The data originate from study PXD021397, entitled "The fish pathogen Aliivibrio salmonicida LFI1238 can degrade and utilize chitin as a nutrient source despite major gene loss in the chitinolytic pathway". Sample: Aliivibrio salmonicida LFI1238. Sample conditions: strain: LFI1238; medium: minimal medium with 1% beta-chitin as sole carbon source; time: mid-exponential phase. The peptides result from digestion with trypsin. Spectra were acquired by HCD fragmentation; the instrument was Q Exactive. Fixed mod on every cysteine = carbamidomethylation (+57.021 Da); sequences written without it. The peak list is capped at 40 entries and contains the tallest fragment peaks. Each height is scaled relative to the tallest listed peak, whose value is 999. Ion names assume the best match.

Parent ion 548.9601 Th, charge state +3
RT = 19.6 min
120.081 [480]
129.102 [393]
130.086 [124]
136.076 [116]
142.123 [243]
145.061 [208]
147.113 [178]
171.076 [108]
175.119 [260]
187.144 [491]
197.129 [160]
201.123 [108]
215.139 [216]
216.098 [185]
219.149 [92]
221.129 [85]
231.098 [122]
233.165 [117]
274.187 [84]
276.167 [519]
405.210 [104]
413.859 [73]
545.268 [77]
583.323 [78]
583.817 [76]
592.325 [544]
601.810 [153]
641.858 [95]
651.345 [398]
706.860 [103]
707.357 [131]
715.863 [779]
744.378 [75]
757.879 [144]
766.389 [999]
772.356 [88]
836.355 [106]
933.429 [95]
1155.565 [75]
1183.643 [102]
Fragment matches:
175.119 y(1)+ +R
276.167 y(2)+ +T
405.210 y(3)+ +E
933.429 y(8)+
545.268 y(9)++ +R
601.810 y(10)++ +L
651.345 y(11)++ +V
715.863 y(12)++ +E
766.389 y(13)++ +T
215.139 b(2)+ +IT
706.860 y(12)-H2O++
707.357 y(12)-NH3++
757.879 y(13)-NH3++
197.129 b(2)-H2O+
187.144 a(2)+
231.098 int TE
ID: ITEVLRDENGIETR
How sure: strong, 90%
Monoisotopic mass: 1643.8479 Da | Bond coverage: 9 of 13 | Protein: DNA-directed RNA polymerase subunit beta' (rpoC, B6ENR2) | Location: 552-565 | Measured neutral mass: 1643.858 Da | Residues the ladder does not order: D7-I11